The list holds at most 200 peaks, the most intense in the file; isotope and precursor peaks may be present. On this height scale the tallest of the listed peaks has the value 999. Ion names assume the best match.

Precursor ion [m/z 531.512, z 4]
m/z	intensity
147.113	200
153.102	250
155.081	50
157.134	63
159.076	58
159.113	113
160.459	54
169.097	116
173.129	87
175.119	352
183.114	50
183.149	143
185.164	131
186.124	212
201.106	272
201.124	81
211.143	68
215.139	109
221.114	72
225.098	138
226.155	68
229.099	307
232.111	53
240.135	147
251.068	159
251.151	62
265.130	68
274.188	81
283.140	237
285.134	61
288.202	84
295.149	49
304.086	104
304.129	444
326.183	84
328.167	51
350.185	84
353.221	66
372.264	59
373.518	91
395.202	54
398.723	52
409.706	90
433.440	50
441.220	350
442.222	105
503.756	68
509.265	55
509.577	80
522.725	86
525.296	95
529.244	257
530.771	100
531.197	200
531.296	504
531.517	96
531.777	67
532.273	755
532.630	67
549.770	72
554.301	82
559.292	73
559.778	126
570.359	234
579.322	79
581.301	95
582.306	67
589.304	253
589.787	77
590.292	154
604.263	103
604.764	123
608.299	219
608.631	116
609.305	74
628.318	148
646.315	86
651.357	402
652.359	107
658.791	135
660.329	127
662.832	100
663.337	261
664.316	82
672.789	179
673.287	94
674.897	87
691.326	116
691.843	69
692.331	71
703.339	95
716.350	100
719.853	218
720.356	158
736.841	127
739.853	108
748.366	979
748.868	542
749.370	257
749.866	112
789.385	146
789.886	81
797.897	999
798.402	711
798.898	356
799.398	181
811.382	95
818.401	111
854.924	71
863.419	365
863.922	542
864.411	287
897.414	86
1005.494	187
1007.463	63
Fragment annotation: 797.897 (y13 2+); 748.366 (y12 2+); 798.402 (y13 2+ isotope); 748.868 (y12 2+ isotope); 863.922 (y14 2+ isotope); 651.357 (y5); 863.419 (y14 2+); 798.898 (y13 2+ 2nd isotope); 175.119 (y1); 441.220 (y3); 229.099 (int(PM)); 201.106 (int(PM-CO)); 749.370 (y12 2+ 2nd isotope); 529.244 (b5); 283.140 (b3-H2O); 608.299 (b11 2+); 719.853 (y11 2+); 186.124 (int(GK)); 1005.494 (y8); 799.398 (y13 2+ 3rd isotope); 720.356 (y11 2+ isotope); 628.318 (b6); 789.385 (y13-NH3 2+); 183.149 (int(PL-CO)); 736.841 (b13 2+); 559.778 (b10 2+); 749.866 (y12 2+ 3rd isotope); 739.853 (y12-NH3 2+); 652.359 (y5 isotope); 442.222 (y3 isotope); 662.832 (y10 2+); 581.301 (y9 2+); 811.382 (y6); 373.518 (b10 3+); 326.183 (y5 2+); 554.301 (y4); 789.886 (y13-NH3 2+ isotope); 221.114 (y3 2+); 226.155 (int(KP)); 211.143 (int(PL)); 251.151 (int(LH)); 328.167 (int(PMV))
Candidate peptides:
1) DGKPMVGNYRPPC(+57.02)PLHER [99%]
Chemical formula: C91H143N29O26S2 | Monoisotopic mass: 2122.0200 Da | Matched intensity: 53% | Observed mass: 2122.019 Da | Order not fixed by the main ion series: D1-P4, H16-E17

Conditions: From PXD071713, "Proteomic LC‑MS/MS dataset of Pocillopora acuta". Sample source (organism): Pocillopora acuta. Pools of 10 larvae extracted with TFA and neutralised with Tris, reduced (TCEP), alkylated (chloroacetamide), trypsin-digested and C18-desalted. NanoLC on CSH C18 with a 45 min gradient, Q Exactive HF, positive ESI, Top20 DDA. Experimental condition: material: whole larvae (pool of 10); time: planula larva. The enzyme used for digestion was trypsin. Spectra from Q Exactive HF, fragmentation method HCD.